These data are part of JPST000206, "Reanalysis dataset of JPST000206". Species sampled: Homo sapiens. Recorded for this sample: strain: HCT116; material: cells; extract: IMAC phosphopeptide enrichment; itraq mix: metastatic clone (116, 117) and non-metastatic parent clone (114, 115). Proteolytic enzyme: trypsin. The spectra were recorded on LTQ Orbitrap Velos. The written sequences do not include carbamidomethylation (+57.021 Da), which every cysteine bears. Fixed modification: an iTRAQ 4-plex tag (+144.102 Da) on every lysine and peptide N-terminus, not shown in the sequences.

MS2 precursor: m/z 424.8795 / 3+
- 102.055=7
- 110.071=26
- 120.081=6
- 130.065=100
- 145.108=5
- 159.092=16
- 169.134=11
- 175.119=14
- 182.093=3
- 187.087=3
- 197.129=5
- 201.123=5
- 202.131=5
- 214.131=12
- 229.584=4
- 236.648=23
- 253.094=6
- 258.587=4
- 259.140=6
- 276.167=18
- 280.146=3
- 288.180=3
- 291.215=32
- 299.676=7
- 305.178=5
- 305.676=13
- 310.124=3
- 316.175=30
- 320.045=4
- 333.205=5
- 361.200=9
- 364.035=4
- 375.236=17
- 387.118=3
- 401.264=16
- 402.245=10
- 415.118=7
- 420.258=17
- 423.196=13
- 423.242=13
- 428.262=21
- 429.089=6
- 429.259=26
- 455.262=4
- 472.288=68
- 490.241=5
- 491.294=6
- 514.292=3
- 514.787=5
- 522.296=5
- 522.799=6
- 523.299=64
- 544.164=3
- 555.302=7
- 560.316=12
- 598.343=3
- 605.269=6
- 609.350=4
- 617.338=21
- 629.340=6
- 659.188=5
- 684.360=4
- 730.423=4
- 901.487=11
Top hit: GNIWS(ph)AEK, near certain, 99%
Mods: phosphorylation on S5
Chemical formula: C48[13C]6H86N13[15N]2O18P
Backbone bonds with an ion: 6 of 7
From protein: Anillin (ANLN, Q9NQW6)
Measured neutral mass: 1271.617 Da
Marked peaks: 291.22 y1+ | 316.18 b2+ | 429.26 b3+ | 420.26 y2+ | 159.09 Imm-W | 401.26 a3+ | 560.32 y4-H3PO4+ | 402.25 y2-H2O+ | 102.06 Imm-E | 491.29 y3+ | 145.11 tag ion | 202.13 b1+ | 684.36 b5-H3PO4+ | 288.18 a2+